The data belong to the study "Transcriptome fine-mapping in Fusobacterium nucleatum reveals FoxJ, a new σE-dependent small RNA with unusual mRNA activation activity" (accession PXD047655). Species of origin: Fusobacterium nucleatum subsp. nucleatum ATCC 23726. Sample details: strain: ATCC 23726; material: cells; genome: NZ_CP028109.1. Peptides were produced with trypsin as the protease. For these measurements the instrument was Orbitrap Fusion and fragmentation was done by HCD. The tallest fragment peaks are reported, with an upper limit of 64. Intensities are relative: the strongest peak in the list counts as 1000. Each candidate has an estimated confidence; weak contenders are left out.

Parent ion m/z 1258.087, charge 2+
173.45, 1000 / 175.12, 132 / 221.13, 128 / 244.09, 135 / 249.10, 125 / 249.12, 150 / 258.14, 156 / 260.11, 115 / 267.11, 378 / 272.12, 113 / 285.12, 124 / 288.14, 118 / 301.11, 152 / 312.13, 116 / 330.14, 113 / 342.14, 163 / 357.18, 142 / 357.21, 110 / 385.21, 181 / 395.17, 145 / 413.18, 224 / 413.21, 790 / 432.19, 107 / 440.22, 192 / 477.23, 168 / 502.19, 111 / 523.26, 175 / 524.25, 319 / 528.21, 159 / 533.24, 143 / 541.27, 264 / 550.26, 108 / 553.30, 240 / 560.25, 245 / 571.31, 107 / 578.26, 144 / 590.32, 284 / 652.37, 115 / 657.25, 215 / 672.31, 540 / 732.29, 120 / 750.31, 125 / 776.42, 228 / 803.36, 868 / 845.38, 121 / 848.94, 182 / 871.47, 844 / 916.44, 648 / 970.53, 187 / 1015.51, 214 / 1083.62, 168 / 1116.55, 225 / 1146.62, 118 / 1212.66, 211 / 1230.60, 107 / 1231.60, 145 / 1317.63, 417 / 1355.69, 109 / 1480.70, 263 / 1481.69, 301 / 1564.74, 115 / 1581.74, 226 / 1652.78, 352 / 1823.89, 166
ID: FTGSGGAN(deam)GIATYSNTVIMMQHEK, probability 80%; else other, probability 20%
Peak identities:
ion	m/z
a2	221.13
internal GAN(deam)	244.09
internal HE-H2O	249.10
b2	249.12
y2-H2O	258.14
internal MQ	260.11
internal HE	267.11
b3-H2O	288.14
internal GGAN(deam)	301.11
internal AN(deam)GI	357.18
internal QHE	395.17
y3	413.21
b5-H2O	432.19
y4-H2O	523.26
y4-NH3	524.25
internal MMQH	528.21
y4	541.27
a7	550.26
b7-H2O	560.25
b7	578.26
y5	672.31
b9-H2O	732.29
b9	750.31
y6	803.36
b10-H2O	845.38
y7	916.44
y8	1015.51
y9	1116.55
y10	1230.60
y10 isotope	1231.60
y11	1317.63
y12	1480.70
y12 isotope	1481.69
y13	1581.74
y14	1652.78